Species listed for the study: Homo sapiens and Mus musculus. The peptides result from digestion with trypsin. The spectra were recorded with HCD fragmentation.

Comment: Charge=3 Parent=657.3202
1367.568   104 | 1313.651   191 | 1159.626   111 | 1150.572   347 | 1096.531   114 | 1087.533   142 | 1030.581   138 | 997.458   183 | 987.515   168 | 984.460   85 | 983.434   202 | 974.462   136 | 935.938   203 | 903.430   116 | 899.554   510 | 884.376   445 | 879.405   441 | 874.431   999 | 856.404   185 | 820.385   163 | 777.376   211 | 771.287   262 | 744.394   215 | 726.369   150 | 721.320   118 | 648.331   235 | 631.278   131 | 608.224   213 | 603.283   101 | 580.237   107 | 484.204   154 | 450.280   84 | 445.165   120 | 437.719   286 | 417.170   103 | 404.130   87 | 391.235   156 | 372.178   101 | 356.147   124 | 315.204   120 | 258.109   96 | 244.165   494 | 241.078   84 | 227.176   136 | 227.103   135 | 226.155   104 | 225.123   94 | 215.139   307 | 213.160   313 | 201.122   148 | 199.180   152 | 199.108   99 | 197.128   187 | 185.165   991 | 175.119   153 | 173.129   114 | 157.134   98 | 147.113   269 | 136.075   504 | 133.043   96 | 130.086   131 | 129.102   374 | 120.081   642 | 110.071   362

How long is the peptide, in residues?
Number of residues: 16.

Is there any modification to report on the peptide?
No, there is none to report.

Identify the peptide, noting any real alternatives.
VLGFCHYYLPEEQFPK (0.99)

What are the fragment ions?
110.071 (Imm-H) | 120.081 (Imm-F) | 129.102 (y1-H2O) | 130.086 (y1-NH3) | 136.075 (Imm-Y) | 147.113 (y1) | 185.165 (a2) | 199.108 (PE-CO internal) | 213.160 (b2) | 226.155 (y2-H2O) | 227.103 (PE internal) | 244.165 (y2) | 258.109 (EQ internal) | 356.147 (PEE internal) | 391.235 (y3) | 437.719 (y7++) | 445.165 (GFCH internal) | 484.204 (PEEQ internal) | 648.331 (y5) | 777.376 (y6) | 820.385 (b7) | 874.431 (y7) | 879.405 (y14++) | 903.430 (b15-H2O++) | 935.938 (y15++) | 983.434 (b8) | 987.515 (y8) | 1096.531 (b9) | 1150.572 (y9) | 1313.651 (y10)

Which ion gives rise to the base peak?
The peak at m/z 874.431 is the ion y7, which here means the last 7 residues (PEEQFPK), charge 1+.

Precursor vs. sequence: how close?
Calc. m/z 657.3221, error -2.9 ppm.